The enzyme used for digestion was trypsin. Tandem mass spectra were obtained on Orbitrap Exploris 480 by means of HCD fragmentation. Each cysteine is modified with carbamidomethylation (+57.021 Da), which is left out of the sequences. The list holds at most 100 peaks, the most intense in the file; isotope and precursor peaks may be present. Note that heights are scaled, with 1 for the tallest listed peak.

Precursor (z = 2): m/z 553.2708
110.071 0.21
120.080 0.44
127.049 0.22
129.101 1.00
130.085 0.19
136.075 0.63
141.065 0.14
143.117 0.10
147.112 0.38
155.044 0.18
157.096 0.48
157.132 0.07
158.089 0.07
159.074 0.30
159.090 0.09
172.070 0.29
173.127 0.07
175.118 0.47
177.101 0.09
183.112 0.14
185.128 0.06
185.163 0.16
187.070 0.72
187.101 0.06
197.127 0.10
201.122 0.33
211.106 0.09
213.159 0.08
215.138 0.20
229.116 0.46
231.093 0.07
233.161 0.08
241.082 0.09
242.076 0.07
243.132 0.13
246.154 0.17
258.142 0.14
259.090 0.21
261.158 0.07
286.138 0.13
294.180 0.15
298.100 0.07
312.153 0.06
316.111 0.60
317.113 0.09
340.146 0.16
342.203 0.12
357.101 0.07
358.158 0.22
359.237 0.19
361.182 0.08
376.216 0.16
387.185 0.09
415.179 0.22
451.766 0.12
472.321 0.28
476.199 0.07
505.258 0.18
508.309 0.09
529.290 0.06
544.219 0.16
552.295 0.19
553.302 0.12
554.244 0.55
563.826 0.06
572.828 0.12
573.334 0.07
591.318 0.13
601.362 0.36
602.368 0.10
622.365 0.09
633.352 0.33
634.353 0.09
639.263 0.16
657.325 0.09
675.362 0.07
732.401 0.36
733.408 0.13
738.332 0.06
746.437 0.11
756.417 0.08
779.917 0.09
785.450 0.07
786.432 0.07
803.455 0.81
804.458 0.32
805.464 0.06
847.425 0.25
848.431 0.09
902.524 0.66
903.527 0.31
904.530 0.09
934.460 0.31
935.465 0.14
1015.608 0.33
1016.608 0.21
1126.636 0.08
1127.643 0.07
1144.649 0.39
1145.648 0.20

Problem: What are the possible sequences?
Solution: {"GNSDMELLAR": "high, 99%"}

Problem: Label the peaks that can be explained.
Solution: 175.118 y1 | 246.154 y2 | 359.237 y3 | 472.321 y4 | 601.362 y5 | 732.401 y6 | 847.425 y7 | 934.460 y8 | 172.070 b2 | 158.089 y1-NH3 | 155.044 b2-NH3 | 242.076 b3-NH3 | 357.101 b4-NH3 | 602.368 y5 M+1 | 733.408 y6 M+1 | 848.431 y7 M+1 | 935.465 y8 M+1
Apparently also in the isolation window: VGEEVEIVGIKETQK (3+), giving 147.112 y1 | 157.096 b2 | 286.138 b3 | 376.216 y3 | 415.179 b4 | 505.258 y4 | 633.352 y5 | 746.437 y6 | 803.455 y7 | 902.524 y8 | 1015.608 y9 | 1144.649 y10